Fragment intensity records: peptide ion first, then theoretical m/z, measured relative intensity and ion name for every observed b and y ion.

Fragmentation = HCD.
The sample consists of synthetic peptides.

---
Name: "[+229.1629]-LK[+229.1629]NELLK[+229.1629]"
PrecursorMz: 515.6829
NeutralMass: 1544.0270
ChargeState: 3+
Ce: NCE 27
peakList:
  343.254: 130  # b1
  350.760: 190  # b2 2+
  376.276: 300  # y1
  407.781: 180  # b3 2+
  472.302: 999  # b4 2+
  489.360: 380  # y2
  528.845: 639  # b5 2+
  585.387: 310  # b6 2+
  601.897: 270  # y6 2+
  602.444: 310  # y3
  731.486: 80  # y4
  845.529: 60  # y5

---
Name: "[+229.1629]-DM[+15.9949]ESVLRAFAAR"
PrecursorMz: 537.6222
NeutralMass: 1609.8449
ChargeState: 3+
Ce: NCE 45
peakList:
  175.119: 999  # y1
  246.156: 80  # y2
  345.197: 350  # b1
  346.204: 60  # y6 2+
  402.746: 50  # y7 2+
  452.280: 140  # y8 2+
  464.262: 260  # y4
  495.796: 250  # y9 2+
  535.299: 599  # y5
  538.784: 20  # b7 2+
  560.317: 140  # y10 2+
  574.303: 20  # b8 2+
  621.275: 60  # b3
  633.835: 20  # y11 2+
  647.837: 10  # b9 2+
  683.355: 10  # b10 2+
  691.400: 10  # y6
  708.307: 70  # b4
  804.484: 20  # y7
  807.376: 30  # b5
  1119.627: 20  # y10
  1147.598: 10  # b8

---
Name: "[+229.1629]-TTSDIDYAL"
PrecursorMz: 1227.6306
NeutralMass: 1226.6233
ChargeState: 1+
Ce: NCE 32
peakList:
  331.218: 150  # b1
  432.266: 130  # b2
  519.298: 80  # b3
  634.325: 929  # b4
  747.409: 190  # b5
  862.436: 999  # b6
  1025.499: 300  # b7
  1096.536: 210  # b8

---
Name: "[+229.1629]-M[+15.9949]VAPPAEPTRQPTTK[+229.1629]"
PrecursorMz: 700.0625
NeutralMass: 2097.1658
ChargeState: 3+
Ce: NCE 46
peakList:
  376.276: 579  # y1
  377.206: 420  # b1
  476.274: 240  # b2
  477.323: 320  # y2
  480.295: 100  # y6 2+
  530.819: 30  # y7 2+
  547.311: 300  # b3
  578.371: 280  # y3
  579.346: 480  # y8 2+
  643.867: 40  # y9 2+
  644.364: 40  # b4
  648.353: 20  # b10 2+
  675.424: 999  # y4
  679.385: 90  # y10 2+
  727.912: 300  # y11 2+
  741.417: 20  # b5
  776.438: 500  # y12 2+
  803.482: 150  # y5
  811.957: 90  # y13 2+
  812.454: 110  # b6
  941.496: 40  # b7
  1157.684: 160  # y8
  1295.698: 20  # b10
  1357.764: 30  # y10
  1454.816: 120  # y11
  1551.869: 110  # y12
  1722.905: 50  # b14

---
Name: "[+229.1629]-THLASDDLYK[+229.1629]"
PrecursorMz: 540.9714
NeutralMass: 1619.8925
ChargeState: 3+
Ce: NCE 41
peakList:
  234.642: 180  # b2 2+
  291.184: 160  # b3 2+
  326.703: 90  # b4 2+
  331.218: 190  # b1
  370.219: 30  # b5 2+
  376.276: 420  # y1
  427.732: 50  # b6 2+
  468.277: 999  # b2
  485.246: 110  # b7 2+
  539.339: 460  # y2
  577.319: 40  # y8 2+
  581.361: 120  # b3
  652.423: 130  # y3
  767.450: 60  # y4
  854.457: 20  # b6
  882.477: 20  # y5
  969.484: 120  # b7
  1040.546: 10  # y7